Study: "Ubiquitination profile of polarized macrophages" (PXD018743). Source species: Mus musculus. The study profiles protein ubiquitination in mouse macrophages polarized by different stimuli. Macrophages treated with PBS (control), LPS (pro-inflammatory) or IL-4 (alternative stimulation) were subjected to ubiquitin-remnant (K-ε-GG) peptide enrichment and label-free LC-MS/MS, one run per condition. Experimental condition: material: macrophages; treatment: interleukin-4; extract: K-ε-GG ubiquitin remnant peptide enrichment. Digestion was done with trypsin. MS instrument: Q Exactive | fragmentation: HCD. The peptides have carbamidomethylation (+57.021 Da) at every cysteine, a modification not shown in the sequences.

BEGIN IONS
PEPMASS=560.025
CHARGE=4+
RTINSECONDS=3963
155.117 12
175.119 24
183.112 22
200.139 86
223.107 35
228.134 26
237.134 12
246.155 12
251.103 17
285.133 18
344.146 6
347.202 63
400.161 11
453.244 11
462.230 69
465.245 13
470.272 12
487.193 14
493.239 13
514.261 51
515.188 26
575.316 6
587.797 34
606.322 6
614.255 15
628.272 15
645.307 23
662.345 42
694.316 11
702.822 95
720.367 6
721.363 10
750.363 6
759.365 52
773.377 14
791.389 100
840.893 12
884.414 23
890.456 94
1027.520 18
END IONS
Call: NLK[GG]SYLDDFHVESIDTAR
Estimated confidence: 99%
Modified residues: a diglycine remnant of ubiquitin on K3 | Monoisotopic mass: 2236.0760 Da | Backbone bonds with an ion: 16 of 17 | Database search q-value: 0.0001 | Observed mass: 2236.071 Da | Order not shown by the fragments: N1-L2
Assigned peaks: y(1) 175.119, y(2) 246.155, y(3) 347.202, y(4) 462.230, y(5) 575.316, y(6) 662.345, y(7) 791.389, y(8) 890.456, y(9) 1027.520, y(9)^2 514.261, y(10)^2 587.797, y(11)^2 645.307, y(12)^2 702.822, y(13)^2 759.365, y(14)^2 840.893, y(15)^2 884.414, b(2) 228.134, b(3) 470.272, b(5) 720.367, y(4)-NH3^2 223.107, y(7)-H2O 773.377, y(13)-H2O^2 750.363, b(3)-NH3 453.244, a(2) 200.139, int(HV) 237.134, int(SY) 251.103, int(FH) 285.133, int(LDD) 344.146, int(DFH) 400.161, int(K[GG]SY) 493.239, int(DDFH) 515.188, int(LK[GG]SY) 606.322